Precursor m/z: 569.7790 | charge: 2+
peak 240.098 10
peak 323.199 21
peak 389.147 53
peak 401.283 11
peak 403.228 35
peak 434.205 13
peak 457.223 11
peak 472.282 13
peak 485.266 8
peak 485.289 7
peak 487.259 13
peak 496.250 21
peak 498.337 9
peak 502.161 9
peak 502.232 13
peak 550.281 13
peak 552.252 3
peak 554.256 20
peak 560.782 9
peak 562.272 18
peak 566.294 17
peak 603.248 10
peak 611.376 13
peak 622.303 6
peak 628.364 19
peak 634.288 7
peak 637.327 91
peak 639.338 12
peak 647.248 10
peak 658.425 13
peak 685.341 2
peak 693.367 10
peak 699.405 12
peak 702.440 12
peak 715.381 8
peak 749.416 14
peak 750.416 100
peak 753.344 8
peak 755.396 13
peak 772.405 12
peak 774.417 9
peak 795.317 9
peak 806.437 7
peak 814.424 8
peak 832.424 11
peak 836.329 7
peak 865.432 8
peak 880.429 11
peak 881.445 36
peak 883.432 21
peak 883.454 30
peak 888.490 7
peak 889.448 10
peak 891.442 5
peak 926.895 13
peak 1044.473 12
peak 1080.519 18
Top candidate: EQMLAYLDR [0.99]
Molecular formula: C49H79N13O16S
Theoretical neutral mass: 1137.5488 Da
Bonds covered: 5 of 8
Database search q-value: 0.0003
Protein's organism: Mus musculus
Residues the ladder does not order: E1-Q2, L7-R9
Annotated peaks: 403.228 is y3; 566.294 is y4; 637.327 is y5; 750.416 is y6; 881.445 is y7; 389.147 is b3; 502.232 is b4; 496.250 is y8-H2O^2; 240.098 is b2-H2O; 560.782 is p-H2O^2

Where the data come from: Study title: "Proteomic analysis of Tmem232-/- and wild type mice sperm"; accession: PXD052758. Species sampled: Mus musculus. The sample: material: sperm from caudal epididymis; time: 8 weeks old; multiplexed genotypes: Tmem232 knockout and wild type. The enzyme used for digestion was trypsin. Mass spectrometer: timsTOF Pro. Where isotope peaks gave a fragment's charge, it was converted to its singly charged m/z.